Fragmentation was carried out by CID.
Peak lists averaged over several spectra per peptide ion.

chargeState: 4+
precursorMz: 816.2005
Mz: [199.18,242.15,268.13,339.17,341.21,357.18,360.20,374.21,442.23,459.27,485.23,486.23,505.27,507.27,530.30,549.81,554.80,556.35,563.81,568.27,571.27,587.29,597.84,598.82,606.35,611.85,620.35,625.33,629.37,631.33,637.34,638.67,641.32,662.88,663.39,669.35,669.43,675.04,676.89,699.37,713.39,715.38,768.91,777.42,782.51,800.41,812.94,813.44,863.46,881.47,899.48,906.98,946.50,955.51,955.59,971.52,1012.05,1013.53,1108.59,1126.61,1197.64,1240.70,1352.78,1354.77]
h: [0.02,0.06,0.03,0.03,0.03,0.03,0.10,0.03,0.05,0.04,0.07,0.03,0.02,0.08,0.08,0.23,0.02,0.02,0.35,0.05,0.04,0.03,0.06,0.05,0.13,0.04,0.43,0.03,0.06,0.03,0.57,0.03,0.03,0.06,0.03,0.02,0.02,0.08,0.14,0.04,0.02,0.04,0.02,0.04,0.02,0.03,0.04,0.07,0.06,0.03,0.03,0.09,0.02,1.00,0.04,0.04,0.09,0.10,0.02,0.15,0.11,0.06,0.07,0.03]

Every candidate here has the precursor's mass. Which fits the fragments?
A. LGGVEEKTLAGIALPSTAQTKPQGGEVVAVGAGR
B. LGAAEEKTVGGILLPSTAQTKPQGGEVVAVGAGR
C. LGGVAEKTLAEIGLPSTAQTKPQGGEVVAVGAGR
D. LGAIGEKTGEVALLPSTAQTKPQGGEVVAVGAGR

It's B: LGAAEEKTVGGILLPSTAQTKPQGGEVVAVGAGR. For the b and y ions, the match counts are 21 for A, 28 for B, 21 for C and 24 for D.

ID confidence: 0.99
Identified fragments:
* 242.15 = b3
* 341.21 = int(GGIL)
* 357.18 = int(PSTA)
* 360.20 = y4
* 442.23 = b5
* 459.27 = y5
* 485.23 = int(PSTAQ)
* 486.23 = int(PSTAQ) isotope
* 507.27 = b11++
* 530.30 = y6
* 554.80 = b12-H2O++
* 563.81 = b12++
* 568.27 = int(PQGGEV)
* 571.27 = b6
* 598.82 = y13++
* 611.85 = b13-NH3++
* 620.35 = b13++
* 629.37 = y7
* 637.34 = y20+++
* 675.04 = y21+++
* 676.89 = b14++
* 699.37 = b7
* 713.39 = y15++
* 777.42 = y16++
* 800.41 = b8
* 812.94 = y17++
* 863.46 = y18++
* 881.47 = b9-H2O
* 899.48 = b9
* 906.98 = y19++
* 946.50 = y20-H2O++
* 955.51 = y20++
* 971.52 = y11
* 1012.05 = y21++
* 1013.53 = b11
* 1108.59 = b12-H2O
* 1126.61 = b12
* 1352.78 = b14